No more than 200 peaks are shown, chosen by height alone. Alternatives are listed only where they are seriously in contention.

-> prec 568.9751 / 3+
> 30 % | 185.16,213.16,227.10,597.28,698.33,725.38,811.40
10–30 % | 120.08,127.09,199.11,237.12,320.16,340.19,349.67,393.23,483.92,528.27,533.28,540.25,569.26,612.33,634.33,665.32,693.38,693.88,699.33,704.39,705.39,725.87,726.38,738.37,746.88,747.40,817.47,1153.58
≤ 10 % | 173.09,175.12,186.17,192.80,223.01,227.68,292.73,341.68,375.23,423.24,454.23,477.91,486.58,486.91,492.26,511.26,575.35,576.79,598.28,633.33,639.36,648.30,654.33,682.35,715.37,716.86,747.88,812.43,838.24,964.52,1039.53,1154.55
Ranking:
1) VIPELNGK[Carbamyl]LTGM[Oxidation]AFR (confidence 90%)
Chemical formula: C75H125N21O22S | Monoisotopic mass: 1703.9029 Da | Precursor error: +0.3 ppm | Bond coverage: 9 of 14 | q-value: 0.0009 | From protein: Glyceraldehyde-3-phosphate dehydrogenase (GAPDH, P04406) | Neutral mass: 1703.903 Da | Residues the ladder does not order: V1-I2, P3-L5, G7-K8, A13-F14
Annotated peaks:
  175.12 y1
  393.23 y3
  540.25 y4
  597.28 y5
  698.33 y6
  349.67 y6 2+
  811.40 y7
  1039.53 y9
  1153.58 y10
  746.88 y13 2+
  213.16 b2
  533.28 y5-CH4SO
  634.33 y6-CH4SO
  511.26 y9-H2O 2+
  738.37 y13-NH3 2+
  185.16 a2
  199.11 int. PE-CO
  227.10 int. PE
  340.19 int. IPE
  454.23 int. PELN
  682.35 int. PELNGK[Carbamyl]
  120.08 imm(F)
  186.17 a2 isotope
  598.28 y5 isotope
  699.33 y6 isotope

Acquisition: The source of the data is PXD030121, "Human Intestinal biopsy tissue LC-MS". The sample was taken from Homo sapiens. Experimental condition: material: colon biopsy tissue; clinical group: severe ulcerative colitis; treatment: none (no infliximab history). Cleaved with trypsin. Run on Orbitrap Exploris 480, fragmented with HCD.